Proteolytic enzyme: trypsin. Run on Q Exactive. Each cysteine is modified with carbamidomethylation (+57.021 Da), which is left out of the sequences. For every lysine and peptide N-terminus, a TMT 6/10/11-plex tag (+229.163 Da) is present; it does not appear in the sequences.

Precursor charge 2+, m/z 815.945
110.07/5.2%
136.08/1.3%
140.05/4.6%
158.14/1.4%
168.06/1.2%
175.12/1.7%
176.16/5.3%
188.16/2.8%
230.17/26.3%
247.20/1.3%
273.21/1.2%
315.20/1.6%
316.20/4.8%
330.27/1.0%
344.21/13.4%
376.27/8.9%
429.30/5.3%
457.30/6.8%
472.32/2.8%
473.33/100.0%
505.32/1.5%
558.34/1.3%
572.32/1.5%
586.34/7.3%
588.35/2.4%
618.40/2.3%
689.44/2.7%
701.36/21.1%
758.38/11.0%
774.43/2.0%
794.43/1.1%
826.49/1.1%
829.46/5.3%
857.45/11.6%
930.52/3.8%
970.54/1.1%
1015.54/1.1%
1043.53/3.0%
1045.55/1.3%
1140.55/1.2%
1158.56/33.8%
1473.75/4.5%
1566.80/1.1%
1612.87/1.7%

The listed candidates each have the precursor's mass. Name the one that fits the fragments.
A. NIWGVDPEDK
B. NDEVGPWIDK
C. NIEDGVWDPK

Final answer: C, NIEDGVWDPK. The b and y ions that match come to 3 for A, 2 for B and 14 for C.

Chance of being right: 99%
Matched peaks: 230.17 -> cleaved tag | 344.21 -> b1 | 376.27 -> y1 | 429.30 -> a2 | 457.30 -> b2 | 473.33 -> y2 | 558.34 -> a3 | 586.34 -> b3 | 588.35 -> y3 | 701.36 -> b4 | 758.38 -> b5 | 774.43 -> y4 | 829.46 -> a6 | 857.45 -> b6 | 930.52 -> y6 | 1015.54 -> a7 | 1043.53 -> b7 | 1045.55 -> y7 | 1140.55 -> b8-H2O | 1158.56 -> b8